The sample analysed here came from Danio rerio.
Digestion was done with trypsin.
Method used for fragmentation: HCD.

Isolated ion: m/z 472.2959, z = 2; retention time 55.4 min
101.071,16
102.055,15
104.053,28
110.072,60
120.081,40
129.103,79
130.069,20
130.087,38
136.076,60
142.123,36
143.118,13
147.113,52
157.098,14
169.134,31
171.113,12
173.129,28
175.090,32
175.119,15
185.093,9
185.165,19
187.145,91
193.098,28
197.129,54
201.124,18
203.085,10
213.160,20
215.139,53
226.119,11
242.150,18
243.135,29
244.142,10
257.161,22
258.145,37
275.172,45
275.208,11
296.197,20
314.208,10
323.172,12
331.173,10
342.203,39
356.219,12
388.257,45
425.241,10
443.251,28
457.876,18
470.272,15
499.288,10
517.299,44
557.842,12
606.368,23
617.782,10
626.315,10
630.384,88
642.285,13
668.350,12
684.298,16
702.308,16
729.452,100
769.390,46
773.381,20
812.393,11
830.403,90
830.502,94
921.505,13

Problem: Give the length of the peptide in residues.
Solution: Peptide length = 8 residues.

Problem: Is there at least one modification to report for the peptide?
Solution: The answer is no.

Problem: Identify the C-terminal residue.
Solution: The residue is lysine (K).

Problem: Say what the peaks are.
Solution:
  147.11 y1 +K
  275.17 y2 +Q
  388.26 y3 +I
  517.30 y4 +E
  630.38 y5 +L
  729.45 y6 +V
  830.50 y7 +T
  215.14 b2 +IT
  314.21 b3 +V
  129.10 y1-H2O
  130.09 y1-NH3
  257.16 y2-H2O
  258.15 y2-NH3
  499.29 y4-H2O
  197.13 b2-H2O
  296.20 b3-H2O
  187.15 a2
  173.13 TV-CO internal
  185.17 VL-CO internal
  201.12 TV internal
  213.16 VL internal
  242.15 IQ internal
  243.14 LE internal
  342.20 VLE internal
  356.22 LEI internal
  443.25 TVLE internal
  101.07 immonium Q
  102.06 immonium E

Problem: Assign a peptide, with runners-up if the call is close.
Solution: ITVLEIQK
Confidence in the match: confident, 99%

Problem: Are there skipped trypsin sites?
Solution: None were missed.